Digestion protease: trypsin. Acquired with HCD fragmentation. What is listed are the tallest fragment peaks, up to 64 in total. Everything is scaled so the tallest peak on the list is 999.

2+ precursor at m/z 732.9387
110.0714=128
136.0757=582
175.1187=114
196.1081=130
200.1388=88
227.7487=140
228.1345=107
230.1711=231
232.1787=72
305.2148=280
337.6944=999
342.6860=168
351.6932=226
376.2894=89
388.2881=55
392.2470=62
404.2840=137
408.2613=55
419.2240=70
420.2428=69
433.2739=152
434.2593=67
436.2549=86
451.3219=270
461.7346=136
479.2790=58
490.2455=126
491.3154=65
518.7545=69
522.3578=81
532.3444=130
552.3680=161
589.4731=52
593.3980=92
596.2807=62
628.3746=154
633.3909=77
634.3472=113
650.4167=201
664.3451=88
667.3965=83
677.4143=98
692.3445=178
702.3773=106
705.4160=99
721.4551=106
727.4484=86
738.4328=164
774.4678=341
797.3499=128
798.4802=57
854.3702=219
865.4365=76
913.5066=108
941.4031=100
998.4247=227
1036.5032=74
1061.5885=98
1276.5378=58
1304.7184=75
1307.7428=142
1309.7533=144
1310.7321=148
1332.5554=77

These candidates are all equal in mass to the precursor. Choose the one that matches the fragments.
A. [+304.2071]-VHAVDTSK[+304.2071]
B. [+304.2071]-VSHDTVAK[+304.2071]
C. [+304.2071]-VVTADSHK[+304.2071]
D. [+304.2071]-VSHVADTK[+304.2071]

Answer: D
Tally of matched b and y ions: 3 for A, 6 for B, 3 for C and 11 for D.

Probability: 0.99
Annotated peaks: cleaved tag at 305.2148, y1 at 451.3219, y4 at 738.4328, y2 at 552.3680, b3 at 628.3746, b1 at 404.2840, imm. H at 110.0714, b6 at 913.5066, y7 at 1061.5885, a1 at 376.2894, b4 at 727.4484, y3 at 667.3965, b2 at 491.3154, b5 at 798.4802